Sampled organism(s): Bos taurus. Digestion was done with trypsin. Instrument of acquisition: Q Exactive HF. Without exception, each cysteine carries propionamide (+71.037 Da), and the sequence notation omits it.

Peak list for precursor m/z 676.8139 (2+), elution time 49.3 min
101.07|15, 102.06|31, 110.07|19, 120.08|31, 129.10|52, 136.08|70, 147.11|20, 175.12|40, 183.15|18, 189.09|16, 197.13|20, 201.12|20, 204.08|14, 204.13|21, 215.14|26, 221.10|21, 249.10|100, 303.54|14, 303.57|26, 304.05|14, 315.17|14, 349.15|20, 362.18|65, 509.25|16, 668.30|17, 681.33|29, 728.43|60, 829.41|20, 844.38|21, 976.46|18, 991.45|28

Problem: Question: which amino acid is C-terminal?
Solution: K, lysine.

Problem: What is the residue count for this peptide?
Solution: It has 11 residues.

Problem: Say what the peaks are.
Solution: 147.11 [y1 +K]; 204.13 [y2 +G]; 681.33 [y6]; 844.38 [y7 +Y]; 991.45 [y8 +F]; 249.10 [b2 +[-17.0265]-QH]; 362.18 [b3 +L]; 509.25 [b4 +F]; 129.10 [y1-H2O]; 315.17 [y3-H2O]; 221.10 [a2]; 668.30 [precursor-NH3²⁺]; 101.07 [imm. Q]; 102.06 [imm. E]; 110.07 [imm. H]; 120.08 [imm. F]; 136.08 [imm. Y]

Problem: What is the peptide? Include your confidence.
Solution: [-17.0265]-QHLFYGQYEGK [0.99]

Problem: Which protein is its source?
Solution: Importin 9 (IPO9, G5E567), residues 846 to 856.

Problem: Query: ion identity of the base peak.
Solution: mz=249.10; ion=b2; description=the first 2 residues (QH), charge 1+